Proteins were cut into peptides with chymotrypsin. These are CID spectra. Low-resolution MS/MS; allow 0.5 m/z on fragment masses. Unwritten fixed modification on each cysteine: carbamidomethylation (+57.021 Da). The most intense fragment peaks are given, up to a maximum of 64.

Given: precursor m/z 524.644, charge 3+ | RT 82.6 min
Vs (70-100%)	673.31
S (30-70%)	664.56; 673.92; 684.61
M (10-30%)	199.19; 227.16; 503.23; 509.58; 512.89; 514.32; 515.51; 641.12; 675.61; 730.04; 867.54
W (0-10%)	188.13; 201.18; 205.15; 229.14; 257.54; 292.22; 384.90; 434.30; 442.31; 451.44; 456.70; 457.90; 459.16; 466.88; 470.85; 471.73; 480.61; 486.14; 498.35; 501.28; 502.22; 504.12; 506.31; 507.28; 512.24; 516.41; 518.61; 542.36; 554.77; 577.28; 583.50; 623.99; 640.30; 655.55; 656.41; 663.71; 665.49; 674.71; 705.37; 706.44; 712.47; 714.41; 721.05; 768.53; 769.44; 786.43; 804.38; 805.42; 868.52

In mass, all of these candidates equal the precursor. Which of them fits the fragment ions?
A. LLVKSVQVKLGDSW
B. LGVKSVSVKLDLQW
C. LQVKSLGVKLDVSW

The answer is LLVKSVQVKLGDSW, option A. Matching the b and y ions to the spectrum gives 21 for A, 8 for B and 7 for C.

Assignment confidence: confident
Identified fragments: 199.19 -> a2, 205.15 -> y1, 227.16 -> b2, 292.22 -> y2, 384.90 -> b7^2+, 434.30 -> b8^2+, 466.88 -> y8^2+, 498.35 -> b9^2+, 577.28 -> y5, 583.50 -> b11^2+, 623.99 -> y11^2+, 641.12 -> b12^2+, 664.56 -> y12-18^2+, 673.31 -> y12^2+, 675.61 -> b13-18^2+, 684.61 -> b13^2+, 705.37 -> y6, 706.44 -> y6 iso1, 730.04 -> y13^2+, 768.53 -> b7, 769.44 -> b7 iso1, 786.43 -> y7-18, 804.38 -> y7, 805.42 -> y7 iso1, 867.54 -> b8, 868.52 -> b8 iso1